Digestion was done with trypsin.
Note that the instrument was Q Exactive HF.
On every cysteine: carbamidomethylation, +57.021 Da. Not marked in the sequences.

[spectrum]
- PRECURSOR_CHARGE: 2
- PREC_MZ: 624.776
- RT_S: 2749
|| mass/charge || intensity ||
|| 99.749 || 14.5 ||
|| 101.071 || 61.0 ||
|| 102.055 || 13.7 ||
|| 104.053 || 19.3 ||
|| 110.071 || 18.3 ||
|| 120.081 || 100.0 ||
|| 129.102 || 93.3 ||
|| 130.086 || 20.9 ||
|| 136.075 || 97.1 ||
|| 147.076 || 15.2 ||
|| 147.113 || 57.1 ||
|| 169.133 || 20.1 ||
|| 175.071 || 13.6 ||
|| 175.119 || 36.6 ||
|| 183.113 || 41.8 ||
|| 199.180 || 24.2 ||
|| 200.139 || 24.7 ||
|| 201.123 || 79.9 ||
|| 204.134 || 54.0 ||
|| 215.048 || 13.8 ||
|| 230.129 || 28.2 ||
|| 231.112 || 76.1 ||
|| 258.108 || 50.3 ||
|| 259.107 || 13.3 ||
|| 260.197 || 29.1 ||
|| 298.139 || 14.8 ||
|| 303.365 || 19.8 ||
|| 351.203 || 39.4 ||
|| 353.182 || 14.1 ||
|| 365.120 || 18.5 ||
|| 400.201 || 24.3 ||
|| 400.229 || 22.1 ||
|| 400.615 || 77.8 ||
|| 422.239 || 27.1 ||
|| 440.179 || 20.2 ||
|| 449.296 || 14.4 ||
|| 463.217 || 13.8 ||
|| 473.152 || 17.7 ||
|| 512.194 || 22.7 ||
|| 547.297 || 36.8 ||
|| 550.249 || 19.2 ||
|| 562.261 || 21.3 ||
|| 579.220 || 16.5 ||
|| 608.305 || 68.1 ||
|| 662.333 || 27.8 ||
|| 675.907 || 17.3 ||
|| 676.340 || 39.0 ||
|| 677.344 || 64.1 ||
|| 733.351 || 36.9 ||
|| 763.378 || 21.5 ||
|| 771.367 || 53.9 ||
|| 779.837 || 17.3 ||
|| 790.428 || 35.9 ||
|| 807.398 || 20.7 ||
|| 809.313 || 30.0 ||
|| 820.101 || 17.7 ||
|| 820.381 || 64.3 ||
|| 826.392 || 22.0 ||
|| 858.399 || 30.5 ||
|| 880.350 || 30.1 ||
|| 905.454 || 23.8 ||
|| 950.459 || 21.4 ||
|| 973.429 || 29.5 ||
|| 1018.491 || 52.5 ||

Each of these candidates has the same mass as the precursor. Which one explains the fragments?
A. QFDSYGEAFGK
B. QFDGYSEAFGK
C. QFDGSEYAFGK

A, namely QFDSYGEAFGK.

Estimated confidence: firm, 99%
Peak assignments:
mz,ion
101.07,a1
102.06,imm E
120.08,imm F
129.10,y1-H2O
130.09,y1-NH3
136.08,imm Y
147.11,y1
204.13,y2
258.11,GEA internal
259.11,b2-NH3
351.20,y3
422.24,y4
608.31,y6
771.37,y7
809.31,b7-H2O
858.40,y8
880.35,b8-H2O
973.43,y9